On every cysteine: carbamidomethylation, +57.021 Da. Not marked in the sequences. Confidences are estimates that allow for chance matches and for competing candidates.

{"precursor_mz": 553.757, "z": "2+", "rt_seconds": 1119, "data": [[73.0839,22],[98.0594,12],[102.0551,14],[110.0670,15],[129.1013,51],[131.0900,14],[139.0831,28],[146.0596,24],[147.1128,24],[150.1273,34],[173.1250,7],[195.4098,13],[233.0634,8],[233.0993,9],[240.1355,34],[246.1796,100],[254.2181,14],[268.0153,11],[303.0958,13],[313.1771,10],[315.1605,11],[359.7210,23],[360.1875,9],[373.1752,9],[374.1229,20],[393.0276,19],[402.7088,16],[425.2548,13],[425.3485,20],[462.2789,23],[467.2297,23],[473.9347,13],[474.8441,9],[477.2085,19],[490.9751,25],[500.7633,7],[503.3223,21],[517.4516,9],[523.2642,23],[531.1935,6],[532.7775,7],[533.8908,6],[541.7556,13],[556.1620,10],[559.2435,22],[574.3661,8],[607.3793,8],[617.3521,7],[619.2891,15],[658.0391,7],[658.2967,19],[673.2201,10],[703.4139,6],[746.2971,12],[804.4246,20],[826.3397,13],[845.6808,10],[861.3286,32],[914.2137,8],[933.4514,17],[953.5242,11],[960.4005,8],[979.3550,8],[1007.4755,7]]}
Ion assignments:
| m/z | ion |
|---|---|
| 102.0551 | E immonium |
| 129.1013 | y1-H2O |
| 147.1128 | y1 |
| 246.1796 | y2 |
| 303.0958 | b2 |
| 402.7088 | y7++ |
| 467.2297 | y8++ |
| 619.2891 | y5 |
| 746.2971 | b6 |
| 804.4246 | y7 |
| 861.3286 | b7 |
| 933.4514 | y8 |
| 960.4005 | b8 |
Possible identities:
#1 [Acetyl]-MEGKEEDVK: 99%
Modified residues: acetylation on the N-terminus
Calculated monoisotopic mass: 1105.4961 Da
Explained intensity: 33%
From protein: Putative aquaporin PIP1-4 (L484_024265, W9QHC5)
Order taken from the database: G3-K4

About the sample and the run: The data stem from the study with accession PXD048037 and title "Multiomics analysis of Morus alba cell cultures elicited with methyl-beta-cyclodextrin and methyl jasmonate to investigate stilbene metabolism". In terms of species, the sample is from Morus alba. Experimental condition: material: suspension culture cells; extract: total protein, phenol extraction, tryptic digest. Digestion: trypsin. MS/MS on 6550 iFunnel Q-TOF LC/MS, fragmentation by CID.